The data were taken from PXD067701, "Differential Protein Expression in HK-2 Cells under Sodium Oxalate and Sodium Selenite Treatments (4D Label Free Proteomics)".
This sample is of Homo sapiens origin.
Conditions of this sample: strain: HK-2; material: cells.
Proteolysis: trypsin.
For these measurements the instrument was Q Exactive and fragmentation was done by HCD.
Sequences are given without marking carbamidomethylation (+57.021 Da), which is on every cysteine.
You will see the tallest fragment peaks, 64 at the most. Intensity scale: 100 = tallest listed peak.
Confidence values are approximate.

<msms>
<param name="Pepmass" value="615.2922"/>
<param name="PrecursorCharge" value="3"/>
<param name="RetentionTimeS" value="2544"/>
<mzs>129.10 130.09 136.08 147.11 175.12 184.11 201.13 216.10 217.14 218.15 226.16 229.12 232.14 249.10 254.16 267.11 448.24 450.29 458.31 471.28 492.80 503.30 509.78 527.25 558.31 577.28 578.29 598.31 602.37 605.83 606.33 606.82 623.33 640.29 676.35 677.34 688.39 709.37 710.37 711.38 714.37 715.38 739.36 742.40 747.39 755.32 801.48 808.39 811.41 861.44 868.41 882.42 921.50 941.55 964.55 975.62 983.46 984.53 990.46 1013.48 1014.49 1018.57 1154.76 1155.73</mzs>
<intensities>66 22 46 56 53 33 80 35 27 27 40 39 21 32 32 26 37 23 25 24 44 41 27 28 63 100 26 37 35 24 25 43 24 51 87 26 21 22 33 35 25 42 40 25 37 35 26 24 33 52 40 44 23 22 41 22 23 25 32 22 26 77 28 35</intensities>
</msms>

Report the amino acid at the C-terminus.
It is arginine (R).

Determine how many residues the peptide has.
The peptide is 15 residues long.

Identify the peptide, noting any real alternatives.
* DPRPCEVENAVESWR | almost certain

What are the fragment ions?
[(175.12, "y1"), (448.24, "y3"), (577.28, "y4"), (676.35, "y5"), (747.39, "y6"), (755.32, "b6"), (861.44, "y7")]

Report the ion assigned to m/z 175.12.
What appears at m/z 175.12 is y1, namely the last residue (R), charge 1+.

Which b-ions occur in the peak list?
b6.